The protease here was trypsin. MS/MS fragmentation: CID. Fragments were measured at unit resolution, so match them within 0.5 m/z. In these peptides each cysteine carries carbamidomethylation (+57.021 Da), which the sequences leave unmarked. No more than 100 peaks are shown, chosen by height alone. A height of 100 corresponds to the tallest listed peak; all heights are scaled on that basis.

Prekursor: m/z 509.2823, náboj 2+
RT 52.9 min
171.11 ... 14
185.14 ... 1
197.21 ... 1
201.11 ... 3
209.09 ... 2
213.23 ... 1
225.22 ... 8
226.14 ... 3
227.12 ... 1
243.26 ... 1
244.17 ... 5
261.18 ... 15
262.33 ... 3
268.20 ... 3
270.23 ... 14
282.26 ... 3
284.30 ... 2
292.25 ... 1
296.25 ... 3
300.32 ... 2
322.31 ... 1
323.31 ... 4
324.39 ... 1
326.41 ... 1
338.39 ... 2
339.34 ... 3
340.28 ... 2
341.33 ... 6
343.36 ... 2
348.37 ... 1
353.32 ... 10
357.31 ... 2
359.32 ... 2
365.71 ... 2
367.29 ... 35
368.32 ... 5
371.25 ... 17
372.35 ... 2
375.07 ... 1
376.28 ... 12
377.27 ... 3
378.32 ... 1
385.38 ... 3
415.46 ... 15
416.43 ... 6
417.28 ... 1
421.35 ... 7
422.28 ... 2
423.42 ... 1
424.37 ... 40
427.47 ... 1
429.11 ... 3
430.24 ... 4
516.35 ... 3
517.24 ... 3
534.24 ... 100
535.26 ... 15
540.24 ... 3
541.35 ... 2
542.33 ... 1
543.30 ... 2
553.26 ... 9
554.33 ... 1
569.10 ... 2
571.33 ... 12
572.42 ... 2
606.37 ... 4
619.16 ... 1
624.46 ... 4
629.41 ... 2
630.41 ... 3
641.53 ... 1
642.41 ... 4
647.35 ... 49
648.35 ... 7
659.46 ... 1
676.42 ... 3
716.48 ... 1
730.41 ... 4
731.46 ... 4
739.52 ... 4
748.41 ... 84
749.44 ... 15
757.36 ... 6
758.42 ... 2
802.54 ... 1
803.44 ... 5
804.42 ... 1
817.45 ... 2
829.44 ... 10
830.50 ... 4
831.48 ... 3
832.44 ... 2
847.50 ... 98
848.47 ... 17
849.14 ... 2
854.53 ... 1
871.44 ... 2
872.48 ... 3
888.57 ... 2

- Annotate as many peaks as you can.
  171.11 b2+
244.17 y2-NH3+
261.18 y2+
270.23 b3+
353.32 b4-H2O+
371.25 b4+
372.35 b4+ isotope
376.28 y3+
377.27 y3+ isotope
415.46 y8-H2O++
424.37 y8++
430.24 y4-NH3+
516.35 y5-H2O+
517.24 y5-NH3+
534.24 y5+
535.26 y5+ isotope
553.26 b6-H2O+
554.33 b6-H2O+ isotope
571.33 b6+
572.42 b6+ isotope
624.46 b7-H2O+
630.41 y6-NH3+
642.41 b7+
647.35 y6+
648.35 y6+ isotope
730.41 y7-H2O+
748.41 y7+
749.44 y7+ isotope
757.36 b8+
758.42 b8+ isotope
829.44 y8-H2O+
847.50 y8+
848.47 y8+ isotope

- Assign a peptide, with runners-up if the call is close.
  AVVTLSADNK, probability 0.99

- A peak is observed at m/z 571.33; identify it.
  The identity of the m/z 571.33 peak is b6+: the first 6 residues (AVVTLS), charge 1+.

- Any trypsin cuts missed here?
  None present.

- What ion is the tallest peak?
  m/z 534.24 is assigned as y5+, that is, the last 5 residues (SADNK), charge 1+.

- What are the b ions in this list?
  b2, b3, b4, b6, b7 and b8.